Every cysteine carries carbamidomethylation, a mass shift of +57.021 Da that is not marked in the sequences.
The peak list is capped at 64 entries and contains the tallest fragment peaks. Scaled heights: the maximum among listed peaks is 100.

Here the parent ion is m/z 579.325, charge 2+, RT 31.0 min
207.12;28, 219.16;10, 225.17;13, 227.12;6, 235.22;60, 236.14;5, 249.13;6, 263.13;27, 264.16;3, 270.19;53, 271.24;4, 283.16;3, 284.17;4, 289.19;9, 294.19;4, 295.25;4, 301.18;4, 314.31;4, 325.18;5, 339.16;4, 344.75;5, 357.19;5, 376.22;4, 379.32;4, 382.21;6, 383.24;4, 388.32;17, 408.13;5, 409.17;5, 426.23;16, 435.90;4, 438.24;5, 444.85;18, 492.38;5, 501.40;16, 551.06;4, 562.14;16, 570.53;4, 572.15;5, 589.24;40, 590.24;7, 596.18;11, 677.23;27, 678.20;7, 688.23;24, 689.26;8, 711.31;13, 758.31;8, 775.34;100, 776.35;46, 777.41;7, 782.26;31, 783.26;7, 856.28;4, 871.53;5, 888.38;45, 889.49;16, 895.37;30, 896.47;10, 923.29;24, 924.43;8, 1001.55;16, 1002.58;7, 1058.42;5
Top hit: GVLLSVYHNR - 0.99
Modified residues: none; Cleavages seen: 7 of 9; Organism: Bacillus subtilis; Residues whose order the peaks leave open: G1-V2, N9-R10
Ions assigned:
ion	m/z
y2 +NR	289.19
y3 +H	426.23
y4 +Y	589.24
y5 +V	688.23
y5^2+	344.75
y6 +S	775.34
y6^2+	388.32
y7 +L	888.38
y7^2+	444.85
y8 +L	1001.55
y8^2+	501.40
b3 +GVL	270.19
b4 +L	383.24
y3-H2O	408.13
y3-NH3	409.17
y4-NH3	572.15
y6-NH3	758.31
y4 isotope	590.24
y5 isotope	689.26
y6 isotope	776.35
y7 isotope	889.49
y8 isotope	1002.58

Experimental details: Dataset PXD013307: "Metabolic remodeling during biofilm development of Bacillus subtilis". Origin (species): Bacillus subtilis subsp. subtilis NCIB 3610 = ATCC 6051 = DSM 10. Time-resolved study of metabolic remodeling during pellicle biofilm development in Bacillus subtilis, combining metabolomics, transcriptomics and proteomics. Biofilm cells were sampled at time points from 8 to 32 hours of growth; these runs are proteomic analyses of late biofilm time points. The sample: strain: NCIB 3610; material: pellicle biofilm cells; time: 28 h. Proteolysis was carried out with trypsin. Fragment ions were generated by HCD. Fragment masses are of low resolution, good to about 0.5 m/z.